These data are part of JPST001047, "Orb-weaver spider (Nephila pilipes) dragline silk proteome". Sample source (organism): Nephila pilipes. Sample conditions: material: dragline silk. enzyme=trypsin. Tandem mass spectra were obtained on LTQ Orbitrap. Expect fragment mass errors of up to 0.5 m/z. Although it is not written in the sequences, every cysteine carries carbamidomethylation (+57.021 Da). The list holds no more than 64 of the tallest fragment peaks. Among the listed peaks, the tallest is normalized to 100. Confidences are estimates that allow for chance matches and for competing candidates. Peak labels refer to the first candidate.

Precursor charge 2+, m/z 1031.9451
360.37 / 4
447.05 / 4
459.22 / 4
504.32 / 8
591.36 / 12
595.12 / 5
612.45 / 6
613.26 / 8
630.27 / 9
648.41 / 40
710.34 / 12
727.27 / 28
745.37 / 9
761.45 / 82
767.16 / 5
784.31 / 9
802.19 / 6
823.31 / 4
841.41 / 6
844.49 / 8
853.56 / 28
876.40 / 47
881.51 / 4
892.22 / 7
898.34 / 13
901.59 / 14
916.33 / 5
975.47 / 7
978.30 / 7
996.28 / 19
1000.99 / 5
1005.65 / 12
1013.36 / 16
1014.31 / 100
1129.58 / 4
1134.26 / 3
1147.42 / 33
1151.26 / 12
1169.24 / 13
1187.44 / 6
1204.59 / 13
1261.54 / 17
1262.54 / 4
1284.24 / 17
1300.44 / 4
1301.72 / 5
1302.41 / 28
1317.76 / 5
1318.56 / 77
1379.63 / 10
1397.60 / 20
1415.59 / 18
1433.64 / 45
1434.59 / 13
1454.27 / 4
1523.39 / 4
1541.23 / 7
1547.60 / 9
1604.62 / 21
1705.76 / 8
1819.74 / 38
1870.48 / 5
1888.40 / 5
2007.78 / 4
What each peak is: 1014.31 = b11-NH3; 761.45 = y9; 1318.56 = y16; 876.40 = y10; 1433.64 = y17; 648.41 = y8; 1819.74 = y21; 1147.42 = y13; 727.27 = b7-H2O; 1302.41 = b14; 853.56 = y20^2+; 1604.62 = y19; 1397.60 = b15-H2O; 1415.59 = b15; 1261.54 = y15; 1013.36 = b11-H2O; 901.59 = y21-H2O^2+; 898.34 = b10-H2O; 1434.59 = y17 13C; 1204.59 = y14; 591.36 = y7; 745.37 = b7; 630.27 = b6; 784.31 = b8-H2O; 1547.60 = y18; 504.32 = y6; 844.49 = y20-H2O^2+; 613.26 = b6-NH3; 1705.76 = y20; 975.47 = y11; 802.19 = b8; 1187.44 = b13; 841.41 = b9-H2O; 916.33 = b10; 1300.44 = y16-H2O; 360.37 = y4; 1262.54 = y15 13C; 1129.58 = y13-H2O; 459.22 = b4
Best hit: GWNTGNN(+0.98)GGGN(+0.98)GVDLGSGSGGAR (98%)
Molecular formula: C81H123N29O35 | Theoretical neutral mass: 2061.8736 Da | Precursor mass error: +1.0 ppm | Explained intensity: 82% | Bonds covered: 16 of 22 | Protein match: Uncharacterized protein (NPIL_72661, A0A8X6MMH5) | Taxon: Nephila pilipes | Neutral mass: 2061.876 Da | Residues whose order the peaks leave open: G1-W2, N11-G12, G18-S19, G20-R23